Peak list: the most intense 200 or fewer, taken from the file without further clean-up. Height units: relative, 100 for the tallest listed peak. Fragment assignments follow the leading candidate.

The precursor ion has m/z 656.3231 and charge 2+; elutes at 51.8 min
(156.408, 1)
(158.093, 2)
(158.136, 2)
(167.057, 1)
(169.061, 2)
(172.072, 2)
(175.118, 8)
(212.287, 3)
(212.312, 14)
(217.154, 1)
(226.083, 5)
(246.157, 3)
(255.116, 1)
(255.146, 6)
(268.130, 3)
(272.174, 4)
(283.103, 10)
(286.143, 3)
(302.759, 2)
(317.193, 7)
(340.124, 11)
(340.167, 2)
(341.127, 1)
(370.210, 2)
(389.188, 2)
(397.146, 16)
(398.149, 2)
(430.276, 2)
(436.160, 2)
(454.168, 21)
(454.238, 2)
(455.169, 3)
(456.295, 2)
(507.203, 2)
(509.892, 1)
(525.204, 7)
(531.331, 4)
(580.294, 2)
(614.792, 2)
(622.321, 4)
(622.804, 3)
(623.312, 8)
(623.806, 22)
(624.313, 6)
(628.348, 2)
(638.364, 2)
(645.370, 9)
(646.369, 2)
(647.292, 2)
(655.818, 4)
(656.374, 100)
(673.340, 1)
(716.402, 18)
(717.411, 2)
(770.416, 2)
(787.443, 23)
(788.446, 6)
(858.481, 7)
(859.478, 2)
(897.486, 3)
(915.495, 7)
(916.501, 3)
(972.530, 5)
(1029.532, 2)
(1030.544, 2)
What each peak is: [(175.12, "y1"), (246.16, "y2"), (317.19, "y3"), (430.28, "y4"), (531.33, "y5"), (645.37, "y6"), (716.40, "y7"), (787.44, "y8"), (858.48, "y9"), (915.50, "y10"), (972.53, "y11"), (1029.53, "y12"), (169.06, "b2"), (226.08, "b3"), (283.10, "b4"), (340.12, "b5"), (397.15, "b6"), (454.17, "b7"), (525.20, "b8"), (158.09, "y1-NH3"), (628.35, "y6-NH3"), (770.42, "y8-NH3"), (897.49, "y10-H2O"), (436.16, "b7-H2O"), (507.20, "b8-H2O"), (172.07, "internal-GGG"), (341.13, "b5 iso1"), (398.15, "b6 iso1"), (455.17, "b7 iso1"), (646.37, "y6 iso1"), (717.41, "y7 iso1"), (788.45, "y8 iso1"), (859.48, "y9 iso1"), (916.50, "y10 iso1"), (1030.54, "y12 iso1")]
Peptide call: AN[Ammonia-loss]GGGGGAAANTIAAR
Chance of being right: 70%

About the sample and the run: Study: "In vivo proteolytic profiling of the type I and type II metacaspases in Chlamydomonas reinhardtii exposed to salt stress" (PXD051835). The sample comes from Chlamydomonas reinhardtii. Sample details: material: cells; extract: N-terminal peptides enriched by strong cation exchange; mix: wild type (light label) and metacaspase mutant (heavy label). Protease for the digest: trypsin. Instrument: Q Exactive HF, HCD.